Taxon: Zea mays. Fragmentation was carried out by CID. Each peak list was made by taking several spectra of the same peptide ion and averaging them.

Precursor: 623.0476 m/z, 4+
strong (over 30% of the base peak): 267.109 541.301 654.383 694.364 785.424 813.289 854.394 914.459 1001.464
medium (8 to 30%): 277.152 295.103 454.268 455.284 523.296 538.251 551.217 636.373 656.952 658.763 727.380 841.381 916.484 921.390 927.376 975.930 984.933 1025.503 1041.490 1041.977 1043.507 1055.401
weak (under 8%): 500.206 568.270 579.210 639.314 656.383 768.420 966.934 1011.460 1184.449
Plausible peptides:
  MYLITGEHGDTDLEEMLSGLHK, 0.90
Mods: none
Calculated monoisotopic mass: 2488.1614 Da
Share of listed intensity explained: 61%
Cleavages seen: 10 of 21
Order not fixed by the main ion series: M1-Y2, T5-E7, H8-L13, G19-K22
Fragment matches: 654.383 (y6), 541.301 (y5), 785.424 (y7), 914.459 (y8), 267.109 (a2), 1043.507 (y9), 454.268 (y4), 295.103 (b2), 984.933 (y18 2+), 1041.977 (y19 2+ M+1), 277.152 (internal YL), 523.296 (y5-H2O), 1025.503 (y9-H2O), 841.381 (y15 2+), 656.952 (y18 3+), 636.373 (y6-H2O), 975.930 (y18-H2O 2+), 1041.490 (y19 2+)